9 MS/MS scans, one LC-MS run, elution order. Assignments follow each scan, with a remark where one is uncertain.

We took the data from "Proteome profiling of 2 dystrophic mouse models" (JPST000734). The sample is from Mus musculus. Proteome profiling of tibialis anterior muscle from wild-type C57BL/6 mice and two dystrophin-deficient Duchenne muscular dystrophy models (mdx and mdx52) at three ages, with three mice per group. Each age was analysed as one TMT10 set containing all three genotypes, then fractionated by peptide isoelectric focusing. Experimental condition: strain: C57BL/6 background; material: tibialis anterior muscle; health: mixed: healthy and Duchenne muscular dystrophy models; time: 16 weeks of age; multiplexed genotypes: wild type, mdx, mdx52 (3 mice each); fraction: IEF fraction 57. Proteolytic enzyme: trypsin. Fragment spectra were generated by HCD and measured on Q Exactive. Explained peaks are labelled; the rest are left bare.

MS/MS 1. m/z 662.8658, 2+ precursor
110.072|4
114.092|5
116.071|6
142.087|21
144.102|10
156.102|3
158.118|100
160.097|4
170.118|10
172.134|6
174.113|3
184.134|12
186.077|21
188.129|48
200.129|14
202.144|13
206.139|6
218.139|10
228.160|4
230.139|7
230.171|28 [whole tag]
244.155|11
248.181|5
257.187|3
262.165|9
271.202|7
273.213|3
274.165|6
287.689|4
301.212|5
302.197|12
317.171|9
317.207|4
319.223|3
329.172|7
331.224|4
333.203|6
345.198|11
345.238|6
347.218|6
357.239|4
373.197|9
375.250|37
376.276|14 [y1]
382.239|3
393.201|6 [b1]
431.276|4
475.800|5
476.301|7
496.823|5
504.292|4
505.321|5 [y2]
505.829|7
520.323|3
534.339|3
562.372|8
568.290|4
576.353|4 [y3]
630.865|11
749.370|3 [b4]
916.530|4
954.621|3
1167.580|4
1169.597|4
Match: [+229.1629]-M[+31.9898]VQEAEK[+229.1629]
Reliability: tentative, 40%
Competing matches: other (tentative, 60%)

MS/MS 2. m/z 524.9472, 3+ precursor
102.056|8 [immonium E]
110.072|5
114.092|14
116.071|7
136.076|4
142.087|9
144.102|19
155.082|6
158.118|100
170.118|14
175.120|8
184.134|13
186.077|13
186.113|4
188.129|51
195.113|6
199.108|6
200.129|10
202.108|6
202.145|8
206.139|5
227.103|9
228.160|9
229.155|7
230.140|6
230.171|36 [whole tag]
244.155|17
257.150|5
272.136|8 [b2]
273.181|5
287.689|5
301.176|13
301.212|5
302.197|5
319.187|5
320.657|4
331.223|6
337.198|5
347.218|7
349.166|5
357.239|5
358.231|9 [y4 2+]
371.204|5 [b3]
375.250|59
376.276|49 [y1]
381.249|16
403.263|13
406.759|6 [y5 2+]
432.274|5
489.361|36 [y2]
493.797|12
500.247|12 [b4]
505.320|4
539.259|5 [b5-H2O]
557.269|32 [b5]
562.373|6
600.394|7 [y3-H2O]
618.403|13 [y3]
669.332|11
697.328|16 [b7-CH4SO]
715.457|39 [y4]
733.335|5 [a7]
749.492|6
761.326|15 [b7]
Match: RDVEGM[+15.9949]GPPEIK[+229.1629]
Reliability: firm, 99%
Competing matches: none in contention
Matched intensity: 35%; Organism: Mus musculus

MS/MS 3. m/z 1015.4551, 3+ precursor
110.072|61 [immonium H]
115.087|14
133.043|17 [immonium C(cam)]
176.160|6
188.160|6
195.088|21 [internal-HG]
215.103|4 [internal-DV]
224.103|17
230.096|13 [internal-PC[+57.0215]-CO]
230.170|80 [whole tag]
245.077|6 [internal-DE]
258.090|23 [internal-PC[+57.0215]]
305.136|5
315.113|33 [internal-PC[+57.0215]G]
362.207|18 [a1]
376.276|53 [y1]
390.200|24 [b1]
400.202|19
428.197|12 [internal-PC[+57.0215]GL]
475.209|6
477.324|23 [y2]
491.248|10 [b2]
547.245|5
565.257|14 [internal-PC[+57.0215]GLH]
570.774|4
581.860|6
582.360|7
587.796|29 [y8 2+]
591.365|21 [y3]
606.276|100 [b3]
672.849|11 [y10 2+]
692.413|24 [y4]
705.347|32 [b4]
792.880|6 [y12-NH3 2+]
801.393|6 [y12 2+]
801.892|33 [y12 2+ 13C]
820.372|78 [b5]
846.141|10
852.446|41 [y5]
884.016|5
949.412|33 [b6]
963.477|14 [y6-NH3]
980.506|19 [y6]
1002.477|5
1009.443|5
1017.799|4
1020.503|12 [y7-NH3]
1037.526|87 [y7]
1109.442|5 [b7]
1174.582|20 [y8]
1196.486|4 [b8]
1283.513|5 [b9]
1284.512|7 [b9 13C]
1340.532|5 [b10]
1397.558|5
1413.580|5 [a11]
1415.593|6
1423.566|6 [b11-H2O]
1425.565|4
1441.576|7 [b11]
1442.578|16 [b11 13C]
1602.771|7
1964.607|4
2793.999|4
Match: [+229.1629]-C[+57.0215]TDVDEC[+57.0215]SSGTPC[+57.0215]GLHGQC[+57.0215]TNTK[+229.1629] isolated at M+2
Reliability: firm, 99%
Competing matches: none in contention
Matched intensity: 87%; Organism: Mus musculus

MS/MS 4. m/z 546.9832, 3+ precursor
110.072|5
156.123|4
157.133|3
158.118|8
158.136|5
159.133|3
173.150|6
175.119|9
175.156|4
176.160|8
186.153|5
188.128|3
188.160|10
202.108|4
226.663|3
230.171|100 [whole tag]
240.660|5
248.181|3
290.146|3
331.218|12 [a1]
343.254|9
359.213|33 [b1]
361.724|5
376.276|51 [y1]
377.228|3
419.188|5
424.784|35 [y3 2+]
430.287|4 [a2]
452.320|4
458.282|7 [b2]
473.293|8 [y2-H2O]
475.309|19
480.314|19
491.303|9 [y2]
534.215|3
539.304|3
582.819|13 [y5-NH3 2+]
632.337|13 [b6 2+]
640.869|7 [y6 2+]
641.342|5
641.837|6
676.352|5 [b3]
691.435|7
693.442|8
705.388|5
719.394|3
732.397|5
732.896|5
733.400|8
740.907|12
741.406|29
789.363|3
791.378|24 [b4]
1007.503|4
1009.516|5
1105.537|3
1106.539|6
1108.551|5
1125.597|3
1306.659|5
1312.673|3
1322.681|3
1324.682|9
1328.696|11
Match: [+229.1629]-EVW[+31.9898]DK[+229.1629]DK[+229.1629]
Reliability: good, 90%
Competing matches: none in contention
Matched intensity: 51%; Organism: Mus musculus

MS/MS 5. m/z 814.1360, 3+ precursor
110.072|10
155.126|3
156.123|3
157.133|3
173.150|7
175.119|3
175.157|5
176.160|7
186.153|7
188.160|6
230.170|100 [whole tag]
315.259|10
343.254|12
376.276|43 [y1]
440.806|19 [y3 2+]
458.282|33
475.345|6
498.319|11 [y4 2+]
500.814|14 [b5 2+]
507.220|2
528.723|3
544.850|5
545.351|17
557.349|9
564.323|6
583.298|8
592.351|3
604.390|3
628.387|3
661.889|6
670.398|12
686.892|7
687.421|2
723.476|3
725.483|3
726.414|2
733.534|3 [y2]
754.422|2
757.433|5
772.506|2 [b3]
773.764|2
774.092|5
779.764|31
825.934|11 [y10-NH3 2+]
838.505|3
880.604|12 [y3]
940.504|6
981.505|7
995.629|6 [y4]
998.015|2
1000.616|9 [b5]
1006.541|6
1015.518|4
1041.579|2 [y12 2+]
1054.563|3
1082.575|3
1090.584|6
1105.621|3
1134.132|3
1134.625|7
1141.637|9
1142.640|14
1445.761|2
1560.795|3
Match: [+229.1629]-QGK[+229.1629]LDEAEDDFK[+229.1629]K[+229.1629] isolated at M+1
Reliability: firm, 99%
Competing matches: none in contention
Matched intensity: 41%; Organism: Mus musculus

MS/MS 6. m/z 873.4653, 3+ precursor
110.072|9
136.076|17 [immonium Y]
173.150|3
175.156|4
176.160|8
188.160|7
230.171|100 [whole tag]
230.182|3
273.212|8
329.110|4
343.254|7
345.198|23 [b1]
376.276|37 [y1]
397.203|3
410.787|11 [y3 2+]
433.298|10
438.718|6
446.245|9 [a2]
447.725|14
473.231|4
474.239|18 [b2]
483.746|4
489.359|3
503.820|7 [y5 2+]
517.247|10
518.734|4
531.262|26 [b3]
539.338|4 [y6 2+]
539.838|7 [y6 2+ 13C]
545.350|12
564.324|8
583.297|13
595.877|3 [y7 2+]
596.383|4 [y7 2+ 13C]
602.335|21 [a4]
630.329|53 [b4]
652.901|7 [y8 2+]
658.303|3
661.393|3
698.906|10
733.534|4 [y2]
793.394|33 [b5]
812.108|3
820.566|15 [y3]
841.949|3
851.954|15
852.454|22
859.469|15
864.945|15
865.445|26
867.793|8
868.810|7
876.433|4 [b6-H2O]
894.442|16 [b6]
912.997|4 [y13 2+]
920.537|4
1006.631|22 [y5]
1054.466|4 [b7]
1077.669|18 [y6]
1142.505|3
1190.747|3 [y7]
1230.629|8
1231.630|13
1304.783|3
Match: [+229.1629]-DEGVYTC[+57.0215]SATNLAGESK[+229.1629]K[+229.1629] isolated at M+1
Reliability: firm, 99%
Competing matches: none in contention
Matched intensity: 60%; Organism: Mus musculus

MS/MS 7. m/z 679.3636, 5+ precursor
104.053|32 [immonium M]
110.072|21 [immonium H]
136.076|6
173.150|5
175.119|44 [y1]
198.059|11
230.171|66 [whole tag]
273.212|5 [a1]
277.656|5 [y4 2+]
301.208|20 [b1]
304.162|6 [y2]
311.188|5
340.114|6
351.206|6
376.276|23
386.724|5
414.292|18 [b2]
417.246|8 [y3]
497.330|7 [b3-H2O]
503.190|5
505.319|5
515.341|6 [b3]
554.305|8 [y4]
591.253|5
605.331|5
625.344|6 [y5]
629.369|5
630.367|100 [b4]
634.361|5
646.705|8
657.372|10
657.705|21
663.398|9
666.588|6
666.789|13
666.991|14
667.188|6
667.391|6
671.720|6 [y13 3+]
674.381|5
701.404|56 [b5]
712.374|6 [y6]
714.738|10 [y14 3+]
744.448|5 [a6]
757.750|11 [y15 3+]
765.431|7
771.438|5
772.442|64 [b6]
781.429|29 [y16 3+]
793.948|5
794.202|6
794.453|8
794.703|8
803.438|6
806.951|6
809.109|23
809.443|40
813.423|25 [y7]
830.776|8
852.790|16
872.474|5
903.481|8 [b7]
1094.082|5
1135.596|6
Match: [+229.1629]-AITDAAMM[+15.9949]AEELK[+229.1629]K[+229.1629]EQDTSAHLER isolated at M+1
Reliability: good, 95%
Competing matches: none in contention
Matched intensity: 62%

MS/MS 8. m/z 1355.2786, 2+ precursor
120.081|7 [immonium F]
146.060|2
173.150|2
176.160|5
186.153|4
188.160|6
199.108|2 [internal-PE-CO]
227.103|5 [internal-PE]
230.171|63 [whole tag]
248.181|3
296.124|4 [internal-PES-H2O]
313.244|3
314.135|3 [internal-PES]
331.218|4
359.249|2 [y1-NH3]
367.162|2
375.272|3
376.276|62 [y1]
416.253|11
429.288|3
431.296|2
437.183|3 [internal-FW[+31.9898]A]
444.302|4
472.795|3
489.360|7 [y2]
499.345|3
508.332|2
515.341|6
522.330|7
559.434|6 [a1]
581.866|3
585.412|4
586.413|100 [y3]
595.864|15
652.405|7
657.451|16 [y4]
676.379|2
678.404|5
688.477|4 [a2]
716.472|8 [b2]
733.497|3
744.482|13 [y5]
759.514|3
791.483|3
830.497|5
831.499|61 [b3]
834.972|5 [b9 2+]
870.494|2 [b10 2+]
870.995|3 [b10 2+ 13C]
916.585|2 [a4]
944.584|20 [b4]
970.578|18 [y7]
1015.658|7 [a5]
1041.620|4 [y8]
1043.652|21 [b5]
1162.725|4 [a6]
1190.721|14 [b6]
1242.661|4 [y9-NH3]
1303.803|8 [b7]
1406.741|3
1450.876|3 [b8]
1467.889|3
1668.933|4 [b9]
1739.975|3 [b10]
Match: [+229.1629]-K[+229.1629]EDLVFIFW[+31.9898]APESAPLK[+229.1629]
Reliability: good, 90%
Competing matches: none in contention
Matched intensity: 79%; Organism: Mus musculus

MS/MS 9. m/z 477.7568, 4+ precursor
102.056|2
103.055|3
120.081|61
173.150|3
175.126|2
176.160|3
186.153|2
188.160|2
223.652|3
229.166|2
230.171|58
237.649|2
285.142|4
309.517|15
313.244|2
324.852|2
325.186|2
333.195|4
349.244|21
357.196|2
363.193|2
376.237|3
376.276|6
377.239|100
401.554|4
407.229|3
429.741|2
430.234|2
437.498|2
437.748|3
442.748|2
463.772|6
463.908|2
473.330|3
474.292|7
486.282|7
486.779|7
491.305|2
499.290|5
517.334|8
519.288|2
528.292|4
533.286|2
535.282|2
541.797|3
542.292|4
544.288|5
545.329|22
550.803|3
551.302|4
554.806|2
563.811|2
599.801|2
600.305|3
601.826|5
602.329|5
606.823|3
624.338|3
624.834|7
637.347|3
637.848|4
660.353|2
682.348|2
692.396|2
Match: no confident match